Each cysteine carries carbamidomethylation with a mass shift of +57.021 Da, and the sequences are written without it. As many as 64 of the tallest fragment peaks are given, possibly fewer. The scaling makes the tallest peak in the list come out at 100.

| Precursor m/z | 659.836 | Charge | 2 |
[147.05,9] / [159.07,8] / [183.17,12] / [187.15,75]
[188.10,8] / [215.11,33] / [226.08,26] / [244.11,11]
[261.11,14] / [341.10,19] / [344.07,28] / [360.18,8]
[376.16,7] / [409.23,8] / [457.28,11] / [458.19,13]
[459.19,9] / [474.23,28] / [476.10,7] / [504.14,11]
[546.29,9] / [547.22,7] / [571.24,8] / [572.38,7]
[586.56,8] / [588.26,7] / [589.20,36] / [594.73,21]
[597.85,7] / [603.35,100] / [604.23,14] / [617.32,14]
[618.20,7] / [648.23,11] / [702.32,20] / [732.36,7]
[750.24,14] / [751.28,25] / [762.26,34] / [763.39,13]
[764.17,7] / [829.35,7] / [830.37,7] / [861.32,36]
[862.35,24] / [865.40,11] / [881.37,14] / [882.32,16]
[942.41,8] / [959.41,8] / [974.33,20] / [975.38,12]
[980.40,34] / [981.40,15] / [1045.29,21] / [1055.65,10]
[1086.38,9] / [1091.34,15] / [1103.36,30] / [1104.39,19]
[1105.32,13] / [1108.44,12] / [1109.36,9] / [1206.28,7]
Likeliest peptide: LPQDYIDNVNK
Confidence: high
Theoretical neutral mass: 1317.6565 Da | Backbone bonds with an ion: 10 of 10 | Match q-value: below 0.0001 | Organism: Filifactor alocis | Measured neutral mass: 1317.657 Da | Residues the ladder does not order: none
Fragment matches:
  147.05 y_1
  183.17 a_2
  244.11 y_2-NH3
  261.11 y_2
  360.18 y_3
  457.28 y_4-NH3
  474.23 y_4
  571.24 y_5-H2O
  589.20 y_5
  603.35 y_10++
  617.32 b_5
  618.20 b_5 isotope
  702.32 y_6
  865.40 y_7
  942.41 b_8-NH3
  959.41 b_8
  980.40 y_8
  981.40 y_8 isotope
  1108.44 y_9
  1109.36 y_9 isotope

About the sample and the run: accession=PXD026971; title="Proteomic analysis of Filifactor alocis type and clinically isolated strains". Taxon: Filifactor alocis. Sample conditions: material: cells; medium: fastidious anaerobe agar; time: 3 days; extract: tryptic digest (PreOmics iST). Digestion was done with trypsin. The instrument in this experiment was Orbitrap Fusion; ions were fragmented by HCD. Expect fragment mass errors of up to 0.5 m/z.